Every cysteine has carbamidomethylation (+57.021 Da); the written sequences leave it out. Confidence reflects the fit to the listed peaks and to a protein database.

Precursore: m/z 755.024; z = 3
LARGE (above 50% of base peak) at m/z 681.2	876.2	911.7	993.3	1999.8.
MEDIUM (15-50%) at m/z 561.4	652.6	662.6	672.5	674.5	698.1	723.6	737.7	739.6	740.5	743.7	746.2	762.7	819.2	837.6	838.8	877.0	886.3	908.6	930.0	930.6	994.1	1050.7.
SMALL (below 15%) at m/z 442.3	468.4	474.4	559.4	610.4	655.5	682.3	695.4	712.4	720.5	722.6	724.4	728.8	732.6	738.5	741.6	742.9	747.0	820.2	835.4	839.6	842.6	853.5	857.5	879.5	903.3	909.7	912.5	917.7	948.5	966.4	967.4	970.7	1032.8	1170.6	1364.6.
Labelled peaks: 442.3: b(3) | 468.4: y(4) | 559.4: y(9)^2 | 610.4: b(5)-NH3 | 652.6: y(11)^2 | 662.6: y(17)^3 | 681.2: y(12)^2 | 695.4: y(6) | 712.4: a(6) | 740.5: b(6) | 741.6: b(6) iso1 | 762.7: y(13)^2 | 819.2: y(14)^2 | 842.6: y(7) | 876.2: y(15)^2 | 886.3: b(7)-NH3 | 903.3: b(7) | 911.7: y(16)^2 | 970.7: y(8) | 993.3: y(17)^2 | 1050.7: y(18)^2
Likeliest peptide: YDYANLYGGEFQFNIGHVR
Confidence in the match: 99%
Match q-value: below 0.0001
Species: Magallana gigas
Neutral mass: 2262.050 Da
Order taken from the database: G9-E10, N14-I15, G16-R19

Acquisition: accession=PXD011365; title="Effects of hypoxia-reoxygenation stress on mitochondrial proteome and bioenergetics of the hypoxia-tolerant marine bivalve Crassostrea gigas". The sample was obtained from Magallana gigas. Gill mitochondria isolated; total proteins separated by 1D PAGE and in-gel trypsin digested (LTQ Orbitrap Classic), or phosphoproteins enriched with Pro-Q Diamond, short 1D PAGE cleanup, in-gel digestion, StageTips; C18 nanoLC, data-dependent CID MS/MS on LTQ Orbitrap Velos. Sample conditions: material: gill mitochondria; extract: phosphoprotein-enriched mitochondrial proteins. Protease used: trypsin. Fragment m/z values are accurate only to about 0.5.